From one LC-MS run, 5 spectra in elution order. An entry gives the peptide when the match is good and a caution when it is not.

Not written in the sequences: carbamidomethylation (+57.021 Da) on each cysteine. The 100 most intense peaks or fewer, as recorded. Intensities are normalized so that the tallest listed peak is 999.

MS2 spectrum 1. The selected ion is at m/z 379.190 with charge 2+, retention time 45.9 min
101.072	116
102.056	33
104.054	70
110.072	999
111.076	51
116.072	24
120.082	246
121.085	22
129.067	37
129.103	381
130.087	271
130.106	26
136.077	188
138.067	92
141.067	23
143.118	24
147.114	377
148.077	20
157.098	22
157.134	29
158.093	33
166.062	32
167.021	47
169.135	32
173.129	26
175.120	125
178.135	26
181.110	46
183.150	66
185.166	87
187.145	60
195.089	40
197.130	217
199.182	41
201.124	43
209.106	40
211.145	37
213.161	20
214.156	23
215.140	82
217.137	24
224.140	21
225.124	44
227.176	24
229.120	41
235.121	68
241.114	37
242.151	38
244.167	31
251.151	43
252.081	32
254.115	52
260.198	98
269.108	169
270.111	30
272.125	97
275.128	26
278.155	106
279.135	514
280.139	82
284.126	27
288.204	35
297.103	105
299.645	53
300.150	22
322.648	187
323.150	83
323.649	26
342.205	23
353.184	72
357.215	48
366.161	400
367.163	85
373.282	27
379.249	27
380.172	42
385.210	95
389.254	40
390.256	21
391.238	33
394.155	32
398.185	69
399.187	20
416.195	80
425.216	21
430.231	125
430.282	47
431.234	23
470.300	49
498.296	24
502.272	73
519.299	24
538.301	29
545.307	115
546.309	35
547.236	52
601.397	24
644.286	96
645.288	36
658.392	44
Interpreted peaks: no ion series assigned
Assignment: none found

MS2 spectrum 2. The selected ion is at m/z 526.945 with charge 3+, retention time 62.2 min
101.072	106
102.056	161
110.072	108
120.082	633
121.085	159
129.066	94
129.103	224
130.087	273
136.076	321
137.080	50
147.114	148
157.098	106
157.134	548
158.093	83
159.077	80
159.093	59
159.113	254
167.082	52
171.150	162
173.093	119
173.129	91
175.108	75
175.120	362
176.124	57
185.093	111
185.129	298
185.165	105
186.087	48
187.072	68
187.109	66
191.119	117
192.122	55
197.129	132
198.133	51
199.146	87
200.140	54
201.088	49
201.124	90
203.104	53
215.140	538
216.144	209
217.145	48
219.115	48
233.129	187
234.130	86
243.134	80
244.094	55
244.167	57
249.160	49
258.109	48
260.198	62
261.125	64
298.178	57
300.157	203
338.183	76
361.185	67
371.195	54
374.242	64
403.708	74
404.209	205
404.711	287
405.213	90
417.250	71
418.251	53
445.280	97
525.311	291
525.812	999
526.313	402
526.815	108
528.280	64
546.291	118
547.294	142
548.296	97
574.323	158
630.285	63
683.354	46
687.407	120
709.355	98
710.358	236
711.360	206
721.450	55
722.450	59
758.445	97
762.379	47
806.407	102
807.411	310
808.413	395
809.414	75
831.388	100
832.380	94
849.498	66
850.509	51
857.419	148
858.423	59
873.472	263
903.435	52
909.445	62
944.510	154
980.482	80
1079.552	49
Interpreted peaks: no ion series assigned
Assignment: unidentified

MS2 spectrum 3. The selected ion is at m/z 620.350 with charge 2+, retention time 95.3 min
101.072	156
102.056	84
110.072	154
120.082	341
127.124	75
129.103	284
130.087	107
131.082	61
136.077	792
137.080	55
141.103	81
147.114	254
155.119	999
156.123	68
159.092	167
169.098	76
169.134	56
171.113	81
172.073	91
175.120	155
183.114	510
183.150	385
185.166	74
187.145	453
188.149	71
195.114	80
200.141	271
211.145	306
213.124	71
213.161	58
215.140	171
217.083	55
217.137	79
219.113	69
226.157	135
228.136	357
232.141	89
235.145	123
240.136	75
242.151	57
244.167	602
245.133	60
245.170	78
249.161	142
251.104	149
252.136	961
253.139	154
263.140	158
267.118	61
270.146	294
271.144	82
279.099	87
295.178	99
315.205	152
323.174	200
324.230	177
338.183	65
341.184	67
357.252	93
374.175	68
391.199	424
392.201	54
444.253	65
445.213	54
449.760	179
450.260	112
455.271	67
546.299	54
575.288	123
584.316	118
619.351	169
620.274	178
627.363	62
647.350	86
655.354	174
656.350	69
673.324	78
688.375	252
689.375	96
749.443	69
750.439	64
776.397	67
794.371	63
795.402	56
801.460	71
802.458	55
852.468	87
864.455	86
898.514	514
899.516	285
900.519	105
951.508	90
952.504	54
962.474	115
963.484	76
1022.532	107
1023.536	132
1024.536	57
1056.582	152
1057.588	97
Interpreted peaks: no ion series assigned
Assignment: no confident match

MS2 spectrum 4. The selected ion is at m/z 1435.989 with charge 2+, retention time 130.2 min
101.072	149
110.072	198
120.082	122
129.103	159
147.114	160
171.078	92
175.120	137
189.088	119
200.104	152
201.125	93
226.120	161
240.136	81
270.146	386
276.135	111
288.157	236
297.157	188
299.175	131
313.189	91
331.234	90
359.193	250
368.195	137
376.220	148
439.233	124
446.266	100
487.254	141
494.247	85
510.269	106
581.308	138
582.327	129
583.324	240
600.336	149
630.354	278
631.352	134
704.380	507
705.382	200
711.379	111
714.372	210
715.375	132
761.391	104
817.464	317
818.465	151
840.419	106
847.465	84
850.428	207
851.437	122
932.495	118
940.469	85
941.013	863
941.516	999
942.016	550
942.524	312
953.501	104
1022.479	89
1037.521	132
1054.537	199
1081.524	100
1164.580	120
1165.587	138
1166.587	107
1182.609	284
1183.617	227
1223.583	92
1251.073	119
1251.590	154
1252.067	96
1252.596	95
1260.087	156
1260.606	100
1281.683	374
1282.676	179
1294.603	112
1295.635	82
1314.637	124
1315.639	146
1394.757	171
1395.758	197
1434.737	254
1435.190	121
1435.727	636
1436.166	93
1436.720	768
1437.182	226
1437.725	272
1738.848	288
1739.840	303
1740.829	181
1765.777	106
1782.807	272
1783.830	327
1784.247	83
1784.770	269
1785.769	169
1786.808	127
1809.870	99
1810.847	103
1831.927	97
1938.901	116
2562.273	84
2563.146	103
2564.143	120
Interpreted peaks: no ion series assigned
Assignment: none found

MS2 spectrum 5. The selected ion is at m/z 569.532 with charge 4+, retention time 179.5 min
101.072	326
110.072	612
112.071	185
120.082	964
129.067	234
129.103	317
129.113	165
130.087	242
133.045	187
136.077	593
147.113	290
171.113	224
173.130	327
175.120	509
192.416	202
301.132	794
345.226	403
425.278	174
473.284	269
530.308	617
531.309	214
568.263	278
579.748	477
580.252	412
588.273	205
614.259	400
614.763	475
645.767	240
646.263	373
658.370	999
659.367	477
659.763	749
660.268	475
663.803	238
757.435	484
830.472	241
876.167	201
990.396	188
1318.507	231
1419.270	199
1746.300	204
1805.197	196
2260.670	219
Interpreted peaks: no ion series assigned
Assignment: unidentified
Part of the spectrum fits: YHVVDHEYDCVVVGAGGAGLR (4+, m/z 569.03): y1 175.120, b2 301.132, y3 345.226, y5 473.284, y6 530.308, y9 757.435, b10 1318.507

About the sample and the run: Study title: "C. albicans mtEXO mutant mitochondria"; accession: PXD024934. Derived from Candida albicans. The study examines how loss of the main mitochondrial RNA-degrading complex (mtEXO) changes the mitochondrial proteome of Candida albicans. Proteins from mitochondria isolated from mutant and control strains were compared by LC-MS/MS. Recorded for this sample: material: isolated mitochondria; extract: FASP trypsin digest. Proteins were subjected to digestion with trypsin. Mass spectrometer LTQ Orbitrap Elite, fragmentation HCD.